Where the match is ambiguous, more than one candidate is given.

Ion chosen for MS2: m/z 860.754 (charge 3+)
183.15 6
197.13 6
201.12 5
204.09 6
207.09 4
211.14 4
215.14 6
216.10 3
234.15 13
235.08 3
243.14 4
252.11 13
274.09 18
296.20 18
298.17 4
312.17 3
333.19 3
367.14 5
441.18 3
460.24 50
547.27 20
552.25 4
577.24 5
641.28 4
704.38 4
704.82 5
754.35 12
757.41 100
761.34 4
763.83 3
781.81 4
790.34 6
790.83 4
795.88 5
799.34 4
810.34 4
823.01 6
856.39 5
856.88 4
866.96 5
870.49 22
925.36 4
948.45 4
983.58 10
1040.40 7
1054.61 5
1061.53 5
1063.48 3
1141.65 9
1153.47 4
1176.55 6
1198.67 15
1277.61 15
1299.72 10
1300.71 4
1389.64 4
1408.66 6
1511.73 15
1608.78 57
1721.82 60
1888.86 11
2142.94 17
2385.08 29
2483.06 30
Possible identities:
1. HNDGKEEN(deam)DIQTGSALLPLSPESK [98%]
Molecular formula: C108H174N30O43
Calculated monoisotopic mass: 2579.2351 Da
Bonds covered: 17 of 23
Protein's organism: Homo sapiens
Neutral mass: 2579.240 Da
Peak labels: y2 at 234.15, y4 at 460.24, y5 at 547.27, y7 at 757.41, y8 at 870.49, y9 at 983.58, y10 at 1054.61, y11 at 1141.65, y12 at 1198.67, y13 at 1299.72, b2 at 252.11, b3 at 367.14, b5 at 552.25, b7 at 810.34, b8 at 925.36, b9 at 1040.40, b10 at 1153.47, b10²⁺ at 577.24, b11²⁺ at 641.28, b14²⁺ at 763.83, b15²⁺ at 799.34, b2-NH3 at 235.08, b15-H2O²⁺ at 790.34, b15-NH3²⁺ at 790.83, internal LP-CO at 183.15, internal LS at 201.12, internal LP at 211.14, internal GSA at 216.10, internal PLS at 298.17

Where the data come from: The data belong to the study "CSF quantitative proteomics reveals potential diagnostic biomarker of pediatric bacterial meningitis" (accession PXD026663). Sampled organism(s): Homo sapiens. Sample details: material: cerebrospinal fluid. Proteins were proteolysed with trypsin. Mass spectrometer used: Q Exactive. The software merged each recognised isotope cluster into one peak at charge 1.